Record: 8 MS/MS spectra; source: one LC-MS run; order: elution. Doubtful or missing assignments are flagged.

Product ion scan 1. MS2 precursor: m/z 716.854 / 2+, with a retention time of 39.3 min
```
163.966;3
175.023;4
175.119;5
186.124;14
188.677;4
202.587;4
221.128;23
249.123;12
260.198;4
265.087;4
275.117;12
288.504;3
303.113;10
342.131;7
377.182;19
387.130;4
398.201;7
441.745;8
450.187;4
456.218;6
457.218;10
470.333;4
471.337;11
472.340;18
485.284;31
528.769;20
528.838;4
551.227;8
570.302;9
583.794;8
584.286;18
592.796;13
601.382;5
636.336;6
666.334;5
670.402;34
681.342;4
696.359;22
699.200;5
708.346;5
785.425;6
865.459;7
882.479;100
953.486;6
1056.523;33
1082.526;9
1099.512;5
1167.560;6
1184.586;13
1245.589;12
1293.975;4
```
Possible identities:
- TFQC[Propionamide]PDGKPVNR (0.90)
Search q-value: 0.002 | From protein: Succinate--CoA ligase [ADP-forming] subunit beta (sucC, O67546)
Interpreted peaks:
| m/z | ion |
|---|---|
| 175.119 | y1 |
| 485.284 | y4 |
| 670.402 | y6 |
| 785.425 | y7 |
| 882.479 | y8 |
| 441.745 | y8^2 |
| 1056.523 | y9 |
| 528.769 | y9^2 |
| 1184.586 | y10 |
| 592.796 | y10^2 |
| 666.334 | y11^2 |
| 249.123 | b2 |
| 377.182 | b3 |
| 551.227 | b4 |
| 865.459 | y8-NH3 |
| 1167.560 | y10-NH3 |
| 583.794 | y10-H2O^2 |
| 584.286 | y10-NH3^2 |
| 221.128 | a2 |
| 708.346 | prec-NH3^2 |
| 186.124 | int(GK) |
| 275.117 | int(QC[Propionamide]-CO) |
| 303.113 | int(QC[Propionamide]) |
| 398.201 | int(PDGK) |

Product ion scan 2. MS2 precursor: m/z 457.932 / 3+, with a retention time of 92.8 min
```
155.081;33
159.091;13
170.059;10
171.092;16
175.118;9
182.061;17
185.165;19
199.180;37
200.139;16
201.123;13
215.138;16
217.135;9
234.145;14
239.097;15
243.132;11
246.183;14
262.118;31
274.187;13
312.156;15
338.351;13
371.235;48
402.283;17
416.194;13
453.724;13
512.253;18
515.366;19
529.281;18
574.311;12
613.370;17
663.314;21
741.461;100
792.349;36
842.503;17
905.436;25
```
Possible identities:
- GPFNITPELVRK as its M+1 isotope (0.99)
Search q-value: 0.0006 | From protein: Lon protease (lon, O66605)
Interpreted peaks:
| m/z | ion |
|---|---|
| 402.283 | y3 |
| 515.366 | y4 |
| 741.461 | y6 |
| 371.235 | y6^2 |
| 842.503 | y7 |
| 155.081 | b2 |
| 416.194 | b4 |
| 529.281 | b5 |
| 512.253 | b5-NH3 |

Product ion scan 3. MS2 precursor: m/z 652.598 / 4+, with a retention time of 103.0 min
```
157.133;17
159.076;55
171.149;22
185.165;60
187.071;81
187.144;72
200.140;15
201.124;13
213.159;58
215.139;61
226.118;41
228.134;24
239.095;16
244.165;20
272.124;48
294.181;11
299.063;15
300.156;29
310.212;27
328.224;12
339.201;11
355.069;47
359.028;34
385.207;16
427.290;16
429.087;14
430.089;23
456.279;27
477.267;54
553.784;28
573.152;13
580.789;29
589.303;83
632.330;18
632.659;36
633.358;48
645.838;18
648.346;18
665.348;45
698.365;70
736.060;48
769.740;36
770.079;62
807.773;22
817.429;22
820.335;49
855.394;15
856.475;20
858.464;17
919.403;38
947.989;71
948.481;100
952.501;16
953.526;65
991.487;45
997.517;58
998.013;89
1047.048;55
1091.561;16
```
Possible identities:
- GELTIVVGGDKEKFEENKPLFEK as its M+1 isotope (0.80)
Interpreted peaks:
| m/z | ion |
|---|---|
| 633.358 | y5 |
| 947.989 | y16^2 |
| 632.330 | y16^3 |
| 997.517 | y17^2 |
| 665.348 | y17^3 |
| 1047.048 | y18^2 |
| 698.365 | y18^3 |
| 736.060 | y19^3 |
| 769.740 | y20^3 |
| 187.071 | b2 |
| 300.156 | b3 |
| 858.464 | y7-NH3 |
| 159.076 | a2 |
| 310.212 | int(LTI-H2O) |
| 328.224 | int(LTI) |
| 427.290 | int(LTIV) |
| 632.659 | y16^3 isotope |
| 770.079 | y20^3 isotope |
| 998.013 | y17^2 isotope |

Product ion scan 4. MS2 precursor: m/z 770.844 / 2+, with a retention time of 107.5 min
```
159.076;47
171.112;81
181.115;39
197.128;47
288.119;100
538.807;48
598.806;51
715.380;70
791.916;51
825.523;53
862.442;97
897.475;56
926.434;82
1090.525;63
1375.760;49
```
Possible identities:
- TGEYYFIEM[Oxidation]NTR as its M+1 isotope (0.70)
Interpreted peaks:
| m/z | ion |
|---|---|
| 926.434 | y7 |
| 159.076 | b2 |
| 288.119 | b3 |
| 862.442 | y7-CH4SO |

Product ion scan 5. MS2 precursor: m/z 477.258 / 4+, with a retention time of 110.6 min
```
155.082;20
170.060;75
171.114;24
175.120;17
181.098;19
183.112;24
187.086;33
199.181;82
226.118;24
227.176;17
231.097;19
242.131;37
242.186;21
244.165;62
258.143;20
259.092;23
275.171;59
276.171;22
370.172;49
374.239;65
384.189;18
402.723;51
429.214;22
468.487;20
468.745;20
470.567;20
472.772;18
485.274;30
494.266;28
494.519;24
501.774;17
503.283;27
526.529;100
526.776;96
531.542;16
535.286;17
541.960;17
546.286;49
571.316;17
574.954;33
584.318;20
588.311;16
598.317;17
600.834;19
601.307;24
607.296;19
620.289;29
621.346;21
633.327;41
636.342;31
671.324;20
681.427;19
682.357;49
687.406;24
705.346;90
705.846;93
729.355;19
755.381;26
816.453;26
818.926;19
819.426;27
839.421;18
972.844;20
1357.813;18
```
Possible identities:
- NPAHAEEVIKEALEVGAK as its M+1 isotope (0.90)
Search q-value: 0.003 | From protein: CoA-binding domain-containing protein (aq_1869, O67717)
Interpreted peaks:
| m/z | ion |
|---|---|
| 275.171 | y3 |
| 374.239 | y4 |
| 503.283 | y5 |
| 687.406 | y7 |
| 816.453 | y8 |
| 472.772 | y9^2 |
| 620.289 | b6 |
| 258.143 | y3-NH3 |
| 485.274 | y5-H2O |
| 601.307 | b11-NH3^2 |

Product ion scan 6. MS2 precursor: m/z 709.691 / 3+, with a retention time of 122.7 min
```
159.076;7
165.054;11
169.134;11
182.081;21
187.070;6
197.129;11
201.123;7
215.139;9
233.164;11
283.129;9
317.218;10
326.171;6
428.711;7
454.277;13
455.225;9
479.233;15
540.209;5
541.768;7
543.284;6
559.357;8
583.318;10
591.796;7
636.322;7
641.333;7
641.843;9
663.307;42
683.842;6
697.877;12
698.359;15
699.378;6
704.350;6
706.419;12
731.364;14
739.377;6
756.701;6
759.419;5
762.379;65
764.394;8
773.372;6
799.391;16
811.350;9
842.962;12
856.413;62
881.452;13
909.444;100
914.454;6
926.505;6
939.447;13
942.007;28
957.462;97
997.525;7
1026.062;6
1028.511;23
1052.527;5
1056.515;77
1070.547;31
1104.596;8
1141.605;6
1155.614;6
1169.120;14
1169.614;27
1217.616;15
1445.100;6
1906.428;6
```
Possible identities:
- LRDYDVFFLTGTDEHGLK as its M+1 isotope (0.99)
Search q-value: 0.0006 | From protein: Methionine--tRNA ligase (metG, O67298)
Interpreted peaks:
| m/z | ion |
|---|---|
| 317.218 | y3 |
| 454.277 | y4 |
| 583.318 | y5 |
| 799.391 | y7 |
| 856.413 | y8 |
| 428.711 | y8^2 |
| 957.462 | y9 |
| 479.233 | y9^2 |
| 1070.547 | y10 |
| 1217.616 | y11 |
| 663.307 | b5 |
| 762.379 | b6 |
| 909.444 | b7 |
| 455.225 | b7^2 |
| 1056.515 | b8 |
| 939.447 | y9-H2O |
| 1052.527 | y10-H2O |
| 881.452 | a7 |
| 159.076 | int(TG) |
| 197.129 | int(LT-H2O) |
| 215.139 | int(LT) |

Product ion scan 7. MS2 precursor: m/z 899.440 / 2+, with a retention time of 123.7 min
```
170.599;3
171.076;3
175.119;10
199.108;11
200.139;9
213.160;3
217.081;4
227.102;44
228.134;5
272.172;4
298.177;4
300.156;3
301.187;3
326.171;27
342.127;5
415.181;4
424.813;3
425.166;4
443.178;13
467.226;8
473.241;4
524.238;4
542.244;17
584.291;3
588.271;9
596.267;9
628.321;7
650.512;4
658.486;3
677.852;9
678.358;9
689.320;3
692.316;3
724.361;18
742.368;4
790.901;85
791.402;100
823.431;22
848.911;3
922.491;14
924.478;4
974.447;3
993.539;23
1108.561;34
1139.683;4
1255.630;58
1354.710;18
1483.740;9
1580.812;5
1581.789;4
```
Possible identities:
- TDPEVFDAVVKEYER as its M+1 isotope (0.99)
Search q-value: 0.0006 | From protein: Serine hydroxymethyltransferase (glyA, O66776)
Interpreted peaks:
| m/z | ion |
|---|---|
| 175.119 | y1 |
| 467.226 | y3 |
| 596.267 | y4 |
| 724.361 | y5 |
| 823.431 | y6 |
| 922.491 | y7 |
| 993.539 | y8 |
| 1108.561 | y9 |
| 1255.630 | y10 |
| 628.321 | y10^2 |
| 1354.710 | y11 |
| 677.852 | y11^2 |
| 1483.740 | y12 |
| 742.368 | y12^2 |
| 790.901 | y13^2 |
| 217.081 | b2 |
| 443.178 | b4 |
| 542.244 | b5 |
| 689.320 | b6 |
| 974.447 | b9 |
| 425.166 | b4-H2O |
| 524.238 | b5-H2O |
| 415.181 | a4 |
| 199.108 | int(PE-CO) |
| 227.102 | int(PE) |
| 326.171 | int(PEV) |
| 342.127 | int(DPE) |
| 473.241 | int(PEVF) |
| 678.358 | y11^2 isotope |
| 791.402 | y13^2 isotope |

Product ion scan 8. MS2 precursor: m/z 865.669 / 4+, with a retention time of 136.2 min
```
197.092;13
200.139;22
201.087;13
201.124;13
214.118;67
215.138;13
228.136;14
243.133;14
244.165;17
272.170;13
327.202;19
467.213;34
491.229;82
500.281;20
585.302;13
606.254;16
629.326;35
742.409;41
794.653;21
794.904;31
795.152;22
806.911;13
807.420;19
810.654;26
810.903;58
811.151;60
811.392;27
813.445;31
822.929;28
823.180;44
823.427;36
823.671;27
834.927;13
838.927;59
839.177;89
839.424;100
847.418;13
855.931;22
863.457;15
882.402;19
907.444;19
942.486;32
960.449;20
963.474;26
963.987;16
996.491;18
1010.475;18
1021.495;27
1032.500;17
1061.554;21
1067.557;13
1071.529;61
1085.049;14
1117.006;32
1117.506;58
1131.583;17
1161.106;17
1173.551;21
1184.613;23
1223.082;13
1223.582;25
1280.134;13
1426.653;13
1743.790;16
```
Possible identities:
- VNLNGC[Carbamidomethyl]ELLVLPAHFMHSPGNFQLYDPC[Carbamidomethyl]SK as its M+2 isotope (0.80)
- VNLN[Deamidated]GC[Carbamidomethyl]ELLVLPAHFMHSPGNFQLYDPC[Carbamidomethyl]SK as its M+1 isotope (0.05)
The extra dalton could be deamidation or an isotope peak.
From protein: Metallo-beta-lactamase domain-containing protein (aq_990, O67114)
Interpreted peaks (best match):
| m/z | ion |
|---|---|
| 491.229 | y4 |
| 606.254 | y5 |
| 882.402 | y7 |
| 1010.475 | y8 |
| 1117.006 | y19^2 |
| 1173.551 | y20^2 |
| 1223.082 | y21^2 |
| 214.118 | b2 |
| 327.202 | b3 |
| 197.092 | b2-NH3 |
| 996.491 | b9-NH3 |
| 1085.049 | b20-H2O^2 |
| 1280.134 | b23-NH3^2 |
| 1117.506 | y19^2 isotope |
| 1223.582 | y21^2 isotope |

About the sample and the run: Taxon: Aquifex aeolicus. Recorded for this sample: strain: VF5; material: cells; medium: SME mineral medium with H2/CO2 and thiosulfate; time: late exponential phase; extract: soluble fraction. The peptides come from proteins digested with trypsin. The instrument was Q Exactive, and the fragmentation method was HCD.